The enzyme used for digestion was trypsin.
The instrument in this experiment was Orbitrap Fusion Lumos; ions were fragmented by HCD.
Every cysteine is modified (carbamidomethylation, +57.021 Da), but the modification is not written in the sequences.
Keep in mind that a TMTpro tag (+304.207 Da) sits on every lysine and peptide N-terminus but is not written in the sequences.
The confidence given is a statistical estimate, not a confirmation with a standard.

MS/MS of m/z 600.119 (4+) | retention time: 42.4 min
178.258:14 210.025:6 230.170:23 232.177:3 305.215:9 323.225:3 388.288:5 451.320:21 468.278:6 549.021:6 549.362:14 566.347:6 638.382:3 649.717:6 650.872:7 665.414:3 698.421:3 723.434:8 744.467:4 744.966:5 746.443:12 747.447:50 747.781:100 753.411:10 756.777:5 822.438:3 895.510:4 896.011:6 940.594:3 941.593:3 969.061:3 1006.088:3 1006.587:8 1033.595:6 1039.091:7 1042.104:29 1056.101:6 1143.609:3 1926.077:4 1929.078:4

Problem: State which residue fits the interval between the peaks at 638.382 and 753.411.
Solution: The observed gap, 115.029, agrees with the residue mass of aspartate (D), 115.027.

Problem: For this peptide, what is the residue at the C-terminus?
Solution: Lysine, written K.

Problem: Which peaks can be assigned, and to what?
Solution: y1 +K (451.320) | y2 +D (566.347) | y3 +V (665.414) | y4(2+) +K (549.362) | y6(3+) +KD (549.021) | b1 +Y (468.278) | b3 +GI (638.382) | b4 +D (753.411) | b6(2+) +KD (650.872) | b9(3+) +KVD (649.717) | intact tag (305.215)

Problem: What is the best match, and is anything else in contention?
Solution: YGIDKDKVDK
Probability: 0.99

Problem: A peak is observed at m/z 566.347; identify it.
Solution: At m/z 566.347: y2, corresponding to the last 2 residues (DK), charge 1+.